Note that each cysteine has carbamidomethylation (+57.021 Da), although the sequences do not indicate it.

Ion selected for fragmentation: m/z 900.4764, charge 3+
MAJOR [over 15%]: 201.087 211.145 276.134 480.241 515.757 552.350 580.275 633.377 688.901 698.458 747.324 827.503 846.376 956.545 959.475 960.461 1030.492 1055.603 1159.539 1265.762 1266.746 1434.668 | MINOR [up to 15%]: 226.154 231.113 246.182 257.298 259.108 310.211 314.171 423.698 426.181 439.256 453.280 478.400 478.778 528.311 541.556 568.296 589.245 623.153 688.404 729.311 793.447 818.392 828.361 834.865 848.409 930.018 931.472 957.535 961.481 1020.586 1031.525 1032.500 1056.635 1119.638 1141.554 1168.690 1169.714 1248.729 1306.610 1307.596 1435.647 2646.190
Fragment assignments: 246.182 (y2 +VK); 698.458 (y6); 827.503 (y7 +E); 956.545 (y8 +E); 478.778 (y8²⁺); 1055.603 (y9 +V); 528.311 (y9²⁺); 1168.690 (y10 +L); 1265.762 (y11 +P); 633.377 (y11²⁺); 426.181 (b4); 589.245 (b5 +Y); 747.324 (b7 +GT); 846.376 (b8 +V); 959.475 (b9 +L); 1030.492 (b10 +A); 1159.539 (b11 +E); 1306.610 (b12 +F); 1434.668 (b13 +Q); 1248.729 (y11-NH3); 688.404 (y12-H2O²⁺); 688.901 (y12-NH3²⁺); 729.311 (b7-H2O); 828.361 (b8-H2O); 1141.554 (b11-H2O); 818.392 (a8); 931.472 (a9); 201.087 (AE internal); 211.145 (PL internal); 226.154 (PK internal); 276.134 (FQ internal); 310.211 (PLV internal); 314.171 (LAE internal); 439.256 (PLVE internal); 453.280 (PKNL internal); 552.350 (PKNLV internal); 568.296 (PLVEE internal)
Candidate: PPACYGTVLAEFQPLVEEPKNLVK, probability 99%
Formula: C124H195N29O36S; Calculated monoisotopic mass: 2698.4040 Da; Precursor mass error: +1.2 ppm; Share of listed intensity explained: 69%; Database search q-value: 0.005; Source protein: Albumin (Alb, P02770); Position in protein: 390-413; Residues the ladder does not order: P1-C4, G6-T7, P19-L22, V23-K24

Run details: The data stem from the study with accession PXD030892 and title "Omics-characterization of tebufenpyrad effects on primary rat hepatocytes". The sample under study is from Rattus norvegicus. Conditions of this sample: treatment: vehicle (DMSO); dose: 0 µM (1% DMSO); time: 24 h. Enzyme: trypsin. The instrument in this experiment was Q Exactive.